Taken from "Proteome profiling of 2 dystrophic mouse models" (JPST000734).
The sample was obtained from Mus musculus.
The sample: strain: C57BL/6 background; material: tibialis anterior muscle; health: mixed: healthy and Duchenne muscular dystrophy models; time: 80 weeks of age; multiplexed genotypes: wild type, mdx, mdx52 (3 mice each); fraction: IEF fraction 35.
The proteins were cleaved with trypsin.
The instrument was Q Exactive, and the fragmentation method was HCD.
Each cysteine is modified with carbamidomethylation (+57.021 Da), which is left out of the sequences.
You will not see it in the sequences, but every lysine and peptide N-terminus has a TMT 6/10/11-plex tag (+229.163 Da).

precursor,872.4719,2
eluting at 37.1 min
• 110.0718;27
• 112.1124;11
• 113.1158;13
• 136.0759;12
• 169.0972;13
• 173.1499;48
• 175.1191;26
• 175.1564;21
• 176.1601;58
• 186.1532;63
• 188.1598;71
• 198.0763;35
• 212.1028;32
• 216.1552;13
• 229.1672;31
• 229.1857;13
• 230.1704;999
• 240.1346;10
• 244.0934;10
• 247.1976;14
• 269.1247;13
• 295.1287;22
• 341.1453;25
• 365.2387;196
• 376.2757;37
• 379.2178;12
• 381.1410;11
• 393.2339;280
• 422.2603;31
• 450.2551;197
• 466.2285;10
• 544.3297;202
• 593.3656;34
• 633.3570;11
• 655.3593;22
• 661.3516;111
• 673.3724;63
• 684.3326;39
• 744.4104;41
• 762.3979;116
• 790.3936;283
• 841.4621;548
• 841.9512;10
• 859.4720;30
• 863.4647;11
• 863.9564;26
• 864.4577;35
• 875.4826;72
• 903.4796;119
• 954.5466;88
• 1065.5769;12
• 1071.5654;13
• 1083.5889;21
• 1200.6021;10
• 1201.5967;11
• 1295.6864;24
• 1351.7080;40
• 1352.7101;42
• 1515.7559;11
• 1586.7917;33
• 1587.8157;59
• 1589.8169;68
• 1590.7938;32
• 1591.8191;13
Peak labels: 376.2757: y1 +K | 544.3297: y3 +E[Dehydrated]G | 673.3724: y4 +E | 744.4104: y5 +A | 841.4621: y6 +P | 954.5466: y7 +L | 1083.5889: y8 +E | 1351.7080: y11 +GPN | 393.2339: b1 +Y | 450.2551: b2 +G | 661.3516: b4 +PN | 790.3936: b5 +E | 903.4796: b6 +L | 1071.5654: b8 +PA | 1200.6021: b9 +E | 655.3593: y4-H2O | 1065.5769: y8-H2O | 365.2387: a1 | 422.2603: a2 | 633.3570: a4 | 762.3979: a5 | 875.4826: a6 | 863.4647: prec-H2O 2+ | 863.9564: prec-NH3 2+ | 169.0972: internal PA | 212.1028: internal PN | 244.0934: internal NE | 269.1247: internal GPN | 341.1453: internal PNE | 136.0759: immonium Y | 230.1704: tag ion | 864.4577: prec-NH3 2+ M+1 | 1201.5967: b9 M+1 | 1352.7101: y11 M+1
ID: YGPNELPAEE[Dehydrated]GK 0.85
Calculated monoisotopic mass: 1742.9245 Da
Backbone bonds with an ion: 9 of 11
Protein match: Sarcoplasmic/endoplasmic reticulum calcium ATPase 1 (Atp2a1, Q8R429)
Location: 36-47
Taxon: Mus musculus
Measured neutral mass: 1742.929 Da
Order taken from the database: P3-N4, E10-G11